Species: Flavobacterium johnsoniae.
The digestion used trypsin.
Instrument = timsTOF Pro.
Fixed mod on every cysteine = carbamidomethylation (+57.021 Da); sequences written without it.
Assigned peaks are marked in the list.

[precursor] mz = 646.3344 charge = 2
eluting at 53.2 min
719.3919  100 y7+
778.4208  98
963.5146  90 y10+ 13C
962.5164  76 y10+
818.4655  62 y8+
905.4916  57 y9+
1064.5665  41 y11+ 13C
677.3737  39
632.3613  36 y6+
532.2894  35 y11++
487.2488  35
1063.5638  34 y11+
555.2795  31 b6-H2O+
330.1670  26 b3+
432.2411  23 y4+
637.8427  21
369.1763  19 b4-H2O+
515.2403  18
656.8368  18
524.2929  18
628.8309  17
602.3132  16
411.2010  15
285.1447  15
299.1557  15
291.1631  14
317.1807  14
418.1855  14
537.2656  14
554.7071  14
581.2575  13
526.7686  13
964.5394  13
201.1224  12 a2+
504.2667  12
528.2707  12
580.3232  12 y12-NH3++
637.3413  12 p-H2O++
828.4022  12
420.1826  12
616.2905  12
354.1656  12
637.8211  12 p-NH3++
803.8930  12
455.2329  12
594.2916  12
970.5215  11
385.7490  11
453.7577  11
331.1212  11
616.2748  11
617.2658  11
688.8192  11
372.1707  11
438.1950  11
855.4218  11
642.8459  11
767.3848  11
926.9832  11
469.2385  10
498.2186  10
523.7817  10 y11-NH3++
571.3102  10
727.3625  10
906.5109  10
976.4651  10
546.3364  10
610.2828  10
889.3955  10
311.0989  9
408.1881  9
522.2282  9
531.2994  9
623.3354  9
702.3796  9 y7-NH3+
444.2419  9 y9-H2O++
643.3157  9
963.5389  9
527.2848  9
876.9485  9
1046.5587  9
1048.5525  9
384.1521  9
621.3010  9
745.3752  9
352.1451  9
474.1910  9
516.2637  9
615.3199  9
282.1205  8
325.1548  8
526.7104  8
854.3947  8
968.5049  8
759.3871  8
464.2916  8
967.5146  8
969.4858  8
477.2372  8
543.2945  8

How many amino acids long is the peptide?
13 amino acid residues.

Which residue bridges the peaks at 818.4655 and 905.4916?
The residue mass of serine (S) is 87.0320, which matches the gap of 87.0261.

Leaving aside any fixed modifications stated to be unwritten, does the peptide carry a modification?
Negative.

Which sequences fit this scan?
DLTGSVSSIDVAK 90%